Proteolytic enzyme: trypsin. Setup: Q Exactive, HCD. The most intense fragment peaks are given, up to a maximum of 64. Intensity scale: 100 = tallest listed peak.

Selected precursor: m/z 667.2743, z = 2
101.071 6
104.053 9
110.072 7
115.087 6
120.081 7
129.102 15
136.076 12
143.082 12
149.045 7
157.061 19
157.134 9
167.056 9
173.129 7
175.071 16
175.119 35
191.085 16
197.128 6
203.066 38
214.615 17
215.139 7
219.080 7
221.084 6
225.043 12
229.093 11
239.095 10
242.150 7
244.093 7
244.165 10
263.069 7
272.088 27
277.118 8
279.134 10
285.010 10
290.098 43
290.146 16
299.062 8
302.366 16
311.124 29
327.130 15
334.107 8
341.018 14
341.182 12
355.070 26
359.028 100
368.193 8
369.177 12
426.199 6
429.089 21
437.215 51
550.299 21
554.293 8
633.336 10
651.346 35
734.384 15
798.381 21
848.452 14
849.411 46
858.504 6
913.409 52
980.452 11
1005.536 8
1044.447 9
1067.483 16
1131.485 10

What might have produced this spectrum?
SDSMDM[Oxidation]TIFDR (confident)

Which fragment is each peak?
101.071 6 unassigned
104.053 9 immonium M
110.072 7 unassigned
115.087 6 unassigned
120.081 7 immonium F
129.102 15 unassigned
136.076 12 unassigned
143.082 12 unassigned
149.045 7 unassigned
157.061 19 unassigned
157.134 9 unassigned
167.056 9 unassigned
173.129 7 unassigned
175.071 16 a2
175.119 35 y1
191.085 16 unassigned
197.128 6 unassigned
203.066 38 b2
214.615 17 unassigned
215.139 7 unassigned
219.080 7 unassigned
221.084 6 unassigned
225.043 12 unassigned
229.093 11 unassigned
239.095 10 unassigned
242.150 7 unassigned
244.093 7 unassigned
244.165 10 unassigned
263.069 7 unassigned
272.088 27 b3-H2O
277.118 8 unassigned
279.134 10 unassigned
285.010 10 unassigned
290.098 43 b3
290.146 16 y2
299.062 8 unassigned
302.366 16 unassigned
311.124 29 unassigned
327.130 15 unassigned
334.107 8 int DSM
341.018 14 unassigned
341.182 12 unassigned
355.070 26 unassigned
359.028 100 unassigned
368.193 8 unassigned
369.177 12 unassigned
426.199 6 unassigned
429.089 21 unassigned
437.215 51 y3
550.299 21 y4
554.293 8 unassigned
633.336 10 y5-H2O
651.346 35 y5
734.384 15 y6-CH4SO
798.381 21 y6
848.452 14 unassigned
849.411 46 y7-CH4SO
858.504 6 unassigned
913.409 52 y7
980.452 11 y8-CH4SO
1005.536 8 unassigned
1044.447 9 y8
1067.483 16 y9-CH4SO
1131.485 10 y9

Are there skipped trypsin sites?
Count: 0.

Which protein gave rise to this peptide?
Lpg1803 family Dot/Icm T4SS effector (JBJ86_07930, A0A133X5K9), residues 65 to 75.